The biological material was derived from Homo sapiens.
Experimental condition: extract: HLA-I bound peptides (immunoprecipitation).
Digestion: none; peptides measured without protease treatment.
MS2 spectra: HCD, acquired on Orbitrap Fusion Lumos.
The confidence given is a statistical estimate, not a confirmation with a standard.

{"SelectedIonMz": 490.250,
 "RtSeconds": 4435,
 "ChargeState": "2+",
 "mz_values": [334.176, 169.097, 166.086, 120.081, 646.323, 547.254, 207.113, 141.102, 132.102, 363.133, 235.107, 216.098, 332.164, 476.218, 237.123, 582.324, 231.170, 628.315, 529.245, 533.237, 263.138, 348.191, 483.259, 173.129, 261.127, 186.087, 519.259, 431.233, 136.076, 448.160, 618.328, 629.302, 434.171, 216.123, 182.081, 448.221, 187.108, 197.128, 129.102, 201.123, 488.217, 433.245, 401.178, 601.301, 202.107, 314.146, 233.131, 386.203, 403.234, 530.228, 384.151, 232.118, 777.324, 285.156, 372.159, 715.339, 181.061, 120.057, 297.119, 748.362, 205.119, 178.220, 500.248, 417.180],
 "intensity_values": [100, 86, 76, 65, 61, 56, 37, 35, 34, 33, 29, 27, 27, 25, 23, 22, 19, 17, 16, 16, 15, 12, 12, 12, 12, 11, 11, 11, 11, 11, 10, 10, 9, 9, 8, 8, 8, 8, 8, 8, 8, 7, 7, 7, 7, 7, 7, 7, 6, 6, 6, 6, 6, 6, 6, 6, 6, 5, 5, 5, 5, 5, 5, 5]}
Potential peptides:
- SQM(+15.99)IAVPAF 0.99
Mods: oxidation on M3
Calculated monoisotopic mass: 978.4845 Da
Backbone bonds with an ion: 7 of 8
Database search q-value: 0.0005
From protein: Protein EFR3 homolog A (EFR3A, Q14156)
Species: Homo sapiens
Neutral mass: 978.485 Da
Residues whose order the peaks leave open: S1-Q2
Fragment assignments: 120.081 [imm. F] | 141.102 [internal PA-CO] | 166.086 [y1] | 169.097 [internal PA] | 197.128 [internal VP] | 216.098 [b2] | 233.131 [internal M(+15.99)I-CO] | 237.123 [y2] | 261.127 [internal M(+15.99)I] | 332.164 [internal M(+15.99)IA] | 334.176 [y3] | 363.133 [b3] | 431.233 [internal M(+15.99)IAV] | 433.245 [y4] | 448.221 [a4] | 476.218 [b4] | 483.259 [b5-CH4SO] | 519.259 [a5] | 529.245 [b5-H2O] | 530.228 [b5-NH3] | 547.254 [b5] | 582.324 [b6-CH4SO] | 618.328 [a6] | 628.315 [b6-H2O] | 629.302 [b6-NH3] | 646.323 [b6]